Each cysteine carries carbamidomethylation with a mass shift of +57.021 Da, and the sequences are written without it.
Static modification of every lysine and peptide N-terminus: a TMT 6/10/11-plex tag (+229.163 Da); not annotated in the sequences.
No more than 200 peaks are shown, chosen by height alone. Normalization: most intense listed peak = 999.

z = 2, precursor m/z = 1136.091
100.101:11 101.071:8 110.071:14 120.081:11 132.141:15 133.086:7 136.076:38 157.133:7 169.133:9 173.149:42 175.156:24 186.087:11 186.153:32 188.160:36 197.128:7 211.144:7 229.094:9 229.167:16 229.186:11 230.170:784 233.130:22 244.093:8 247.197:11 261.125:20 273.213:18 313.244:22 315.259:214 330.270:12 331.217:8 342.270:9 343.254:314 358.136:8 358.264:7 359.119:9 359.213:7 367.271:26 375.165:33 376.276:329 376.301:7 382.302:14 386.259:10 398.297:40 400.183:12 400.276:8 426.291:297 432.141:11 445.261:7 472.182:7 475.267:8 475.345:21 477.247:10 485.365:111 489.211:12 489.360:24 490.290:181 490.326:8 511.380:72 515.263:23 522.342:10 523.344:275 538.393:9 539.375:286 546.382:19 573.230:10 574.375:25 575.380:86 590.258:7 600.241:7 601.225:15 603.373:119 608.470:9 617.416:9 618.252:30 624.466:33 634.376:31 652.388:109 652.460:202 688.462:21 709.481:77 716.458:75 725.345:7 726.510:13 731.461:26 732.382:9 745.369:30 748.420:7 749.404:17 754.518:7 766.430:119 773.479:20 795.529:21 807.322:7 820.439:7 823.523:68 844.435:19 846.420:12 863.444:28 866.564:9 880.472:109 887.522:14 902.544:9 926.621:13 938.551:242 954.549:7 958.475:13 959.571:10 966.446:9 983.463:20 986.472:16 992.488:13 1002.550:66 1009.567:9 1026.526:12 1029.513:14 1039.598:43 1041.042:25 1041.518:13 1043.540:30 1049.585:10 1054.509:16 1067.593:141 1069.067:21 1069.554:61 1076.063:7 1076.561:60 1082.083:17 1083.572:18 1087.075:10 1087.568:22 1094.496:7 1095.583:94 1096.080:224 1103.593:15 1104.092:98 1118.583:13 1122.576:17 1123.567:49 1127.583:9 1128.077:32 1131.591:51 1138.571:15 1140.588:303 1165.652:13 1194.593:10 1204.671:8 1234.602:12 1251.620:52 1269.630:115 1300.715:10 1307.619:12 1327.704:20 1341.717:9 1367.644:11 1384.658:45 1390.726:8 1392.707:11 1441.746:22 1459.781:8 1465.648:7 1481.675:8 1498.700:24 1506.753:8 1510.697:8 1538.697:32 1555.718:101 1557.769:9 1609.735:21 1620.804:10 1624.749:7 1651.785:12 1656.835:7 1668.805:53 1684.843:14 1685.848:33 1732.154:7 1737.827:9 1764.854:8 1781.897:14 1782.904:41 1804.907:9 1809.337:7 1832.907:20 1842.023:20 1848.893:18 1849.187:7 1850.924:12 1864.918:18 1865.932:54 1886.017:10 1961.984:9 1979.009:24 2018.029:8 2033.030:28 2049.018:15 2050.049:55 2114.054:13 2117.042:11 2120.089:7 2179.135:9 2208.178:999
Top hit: LM[Oxidation]ILGNDEPYNNEFK [99%]
Calculated monoisotopic mass: 2270.1659 Da; Share of listed intensity explained: 60%; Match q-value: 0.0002; Organism: Staphylococcus aureus; Neutral mass: 2270.167 Da
Peak labels: F immonium (120.081); Y immonium (136.076); tag ion (230.170); a1 (315.259); b1 (343.254); int. NNE (358.136); y1-H2O (358.264); int. NDE (359.119); int. PYN (375.165); y1 (376.276); int. LGND (400.183); b2-CH4SO (426.291); int. PYNN (489.211); b2 (490.290); y2 (523.344); b3-CH4SO (539.375); a3 (575.380); b3 (603.373); int. PYNNE (618.252); y3-H2O (634.376); y3 (652.388); b4-CH4SO (652.460); a4 (688.462); b5-CH4SO (709.481); b4 (716.458); y4-H2O (748.420); y4-NH3 (749.404); y4 (766.430); b5 (773.479); b6-CH4SO (823.523); y5-NH3 (863.444); y5 (880.472); b6 (887.522); b7-CH4SO (938.551); b7 (1002.550); y6 (1043.540); b8-CH4SO (1067.593); a8 (1103.593); precursor-CH4SO++ (1104.092); y7-H2O (1122.576); y7-NH3 (1123.567); precursor-NH3++ (1127.583); b8 (1131.591); y7 (1140.588); y8-H2O (1251.620); y8 (1269.630); b10-CH4SO (1327.704); y9 (1384.658); b11-CH4SO (1441.746); y10-NH3 (1481.675); y10 (1498.700); y11-NH3 (1538.697); y11 (1555.718); y12-NH3 (1651.785); y12 (1668.805); b13-CH4SO (1684.843); y13-NH3 (1764.854); y13 (1781.897); y14-CH4SO (1864.918)

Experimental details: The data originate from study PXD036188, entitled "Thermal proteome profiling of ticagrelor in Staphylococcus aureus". This one is from Staphylococcus aureus. Experimental condition: tmt mix: ticagrelor doses and temperatures (2D thermal proteome profiling). Protein cleavage by trypsin. The instrument in this experiment was Q Exactive.